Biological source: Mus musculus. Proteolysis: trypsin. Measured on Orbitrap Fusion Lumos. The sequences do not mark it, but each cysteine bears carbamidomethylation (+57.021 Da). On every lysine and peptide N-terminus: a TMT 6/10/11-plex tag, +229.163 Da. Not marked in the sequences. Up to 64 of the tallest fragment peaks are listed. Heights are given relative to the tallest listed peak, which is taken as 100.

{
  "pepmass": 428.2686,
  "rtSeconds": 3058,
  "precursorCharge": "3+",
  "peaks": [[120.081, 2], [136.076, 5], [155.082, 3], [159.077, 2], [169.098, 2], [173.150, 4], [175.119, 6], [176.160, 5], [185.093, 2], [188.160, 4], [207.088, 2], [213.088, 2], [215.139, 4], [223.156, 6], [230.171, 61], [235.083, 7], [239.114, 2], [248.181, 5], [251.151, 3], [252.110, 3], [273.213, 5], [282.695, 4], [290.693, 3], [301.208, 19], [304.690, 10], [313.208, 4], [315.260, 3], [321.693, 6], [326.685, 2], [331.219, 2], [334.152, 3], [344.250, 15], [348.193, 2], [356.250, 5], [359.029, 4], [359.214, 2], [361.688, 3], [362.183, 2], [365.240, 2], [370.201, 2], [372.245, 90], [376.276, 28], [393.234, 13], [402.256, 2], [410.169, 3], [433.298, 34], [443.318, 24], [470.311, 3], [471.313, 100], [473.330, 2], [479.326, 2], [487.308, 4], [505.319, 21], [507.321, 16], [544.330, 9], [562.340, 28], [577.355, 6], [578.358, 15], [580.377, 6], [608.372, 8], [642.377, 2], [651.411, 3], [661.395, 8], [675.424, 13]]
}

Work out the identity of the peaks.
376.276: y(1), 433.298: y(2), 562.340: y(3), 675.424: y(4), 301.208: b(1), 372.245: b(2), 471.313: b(3), 608.372: b(4), 304.690: b(4)^2+, 544.330: y(3)-H2O, 273.213: a(1), 344.250: a(2), 443.318: a(3), 580.377: a(4), 223.156: internal-HL-CO, 251.151: internal-HL, 230.171: cleaved tag

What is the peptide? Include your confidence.
AAVHLEGK [99%]

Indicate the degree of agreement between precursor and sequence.
Expected m/z 428.2676; deviation +2.3 ppm.

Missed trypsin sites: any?
No site was missed.

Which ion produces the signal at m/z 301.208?
Ion b(1) is the peak at m/z 301.208: the first residue (A), charge 1+.

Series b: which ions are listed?
b1, b2, b3 and b4.